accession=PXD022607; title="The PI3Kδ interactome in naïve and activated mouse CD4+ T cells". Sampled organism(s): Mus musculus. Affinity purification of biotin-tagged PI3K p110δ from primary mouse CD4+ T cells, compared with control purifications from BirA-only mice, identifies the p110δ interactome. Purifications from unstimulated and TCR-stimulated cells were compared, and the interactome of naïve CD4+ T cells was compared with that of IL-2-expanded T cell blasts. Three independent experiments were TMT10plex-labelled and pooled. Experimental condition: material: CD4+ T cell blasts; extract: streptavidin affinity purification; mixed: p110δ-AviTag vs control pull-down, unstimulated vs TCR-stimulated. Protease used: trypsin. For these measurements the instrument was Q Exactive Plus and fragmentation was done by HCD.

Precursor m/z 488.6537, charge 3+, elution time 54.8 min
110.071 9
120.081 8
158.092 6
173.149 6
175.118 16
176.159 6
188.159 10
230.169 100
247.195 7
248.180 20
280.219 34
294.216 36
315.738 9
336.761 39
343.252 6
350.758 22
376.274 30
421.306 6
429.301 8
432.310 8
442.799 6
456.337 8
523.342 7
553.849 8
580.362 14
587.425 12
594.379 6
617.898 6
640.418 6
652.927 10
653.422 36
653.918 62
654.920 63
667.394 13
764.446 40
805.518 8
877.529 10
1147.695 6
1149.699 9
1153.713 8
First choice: (+229.16)-K(+229.16)LPSGFK(+229.16), probability 99%
Modifications: a TMT 6/10/11-plex tag on the N-terminus, a TMT 6/10/11-plex tag on K1 and a TMT 6/10/11-plex tag on K7
Chemical formula: C61[13C]12H121N12[15N]3O15
Theoretical neutral mass: 1462.9480 Da
Intensity explained: 41%
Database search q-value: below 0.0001
Protein match: Death-inducer obliterator 1 (Dido1, Q8C9B9)
Position in protein: 586-592
Organism: Mus musculus
Neutral mass: 1462.939 Da
Order taken from the database: none
Peaks accounted for: 376.274 is y(1) +K(+229.16), 523.342 is y(2) +F, 580.362 is y(3) +G, 667.394 is y(4) +S, 764.446 is y(5) +P, 877.529 is y(6) +L, 587.425 is b(1) +(+229.16)-K(+229.16), 294.216 is b(1)²⁺, 350.758 is b(2)²⁺ +L, 442.799 is b(4)²⁺ +PS, 120.081 is Imm-F, 230.169 is tag ion